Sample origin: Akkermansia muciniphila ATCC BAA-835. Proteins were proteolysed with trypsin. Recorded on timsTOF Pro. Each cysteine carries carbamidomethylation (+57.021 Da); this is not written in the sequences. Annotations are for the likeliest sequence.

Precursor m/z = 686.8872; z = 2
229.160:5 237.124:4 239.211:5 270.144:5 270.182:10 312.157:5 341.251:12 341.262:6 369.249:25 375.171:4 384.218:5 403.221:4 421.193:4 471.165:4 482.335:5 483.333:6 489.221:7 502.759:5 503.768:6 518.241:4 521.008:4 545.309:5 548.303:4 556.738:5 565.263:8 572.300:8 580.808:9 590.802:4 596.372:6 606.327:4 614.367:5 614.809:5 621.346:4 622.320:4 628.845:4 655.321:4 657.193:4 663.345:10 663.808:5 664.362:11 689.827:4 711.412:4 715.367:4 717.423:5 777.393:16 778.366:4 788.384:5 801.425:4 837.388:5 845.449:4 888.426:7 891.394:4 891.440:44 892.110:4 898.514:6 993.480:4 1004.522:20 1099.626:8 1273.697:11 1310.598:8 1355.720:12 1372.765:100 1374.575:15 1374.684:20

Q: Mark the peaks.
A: 270.182 b3, 341.251 a4, 369.249 b4, 482.335 b5, 502.759 y10(2+), 572.300 y12-NH3(2+), 580.808 y12(2+), 596.372 b6, 606.327 y6, 628.845 y13-NH3(2+), 663.345 y7, 777.393 y8, 891.440 y9, 1004.522 y10, 1273.697 y13, 1372.765 prec

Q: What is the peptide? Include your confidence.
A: VLGVINNGGGGIFR (confidence 99%)

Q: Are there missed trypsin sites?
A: Missed cleavages: none.